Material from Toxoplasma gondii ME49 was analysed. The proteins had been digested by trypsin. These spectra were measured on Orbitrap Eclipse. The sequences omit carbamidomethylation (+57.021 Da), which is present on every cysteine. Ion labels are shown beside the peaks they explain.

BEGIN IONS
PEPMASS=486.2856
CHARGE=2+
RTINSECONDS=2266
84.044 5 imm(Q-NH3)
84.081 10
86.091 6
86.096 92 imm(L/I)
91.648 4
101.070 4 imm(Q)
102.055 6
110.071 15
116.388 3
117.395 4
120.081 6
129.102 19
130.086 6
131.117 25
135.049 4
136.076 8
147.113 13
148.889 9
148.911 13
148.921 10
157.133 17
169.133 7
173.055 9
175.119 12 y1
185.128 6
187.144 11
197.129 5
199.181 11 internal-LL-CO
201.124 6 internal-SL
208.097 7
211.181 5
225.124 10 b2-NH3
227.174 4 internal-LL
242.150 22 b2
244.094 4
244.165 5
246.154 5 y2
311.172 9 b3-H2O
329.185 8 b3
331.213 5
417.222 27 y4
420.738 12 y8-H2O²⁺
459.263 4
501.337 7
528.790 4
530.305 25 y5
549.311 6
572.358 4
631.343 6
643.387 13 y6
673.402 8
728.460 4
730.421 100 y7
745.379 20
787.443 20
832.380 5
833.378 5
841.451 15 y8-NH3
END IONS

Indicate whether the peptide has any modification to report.
No, there is none to report.

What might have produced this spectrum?
LQSLLGNAR
Conf.: 99%

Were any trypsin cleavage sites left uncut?
None were missed.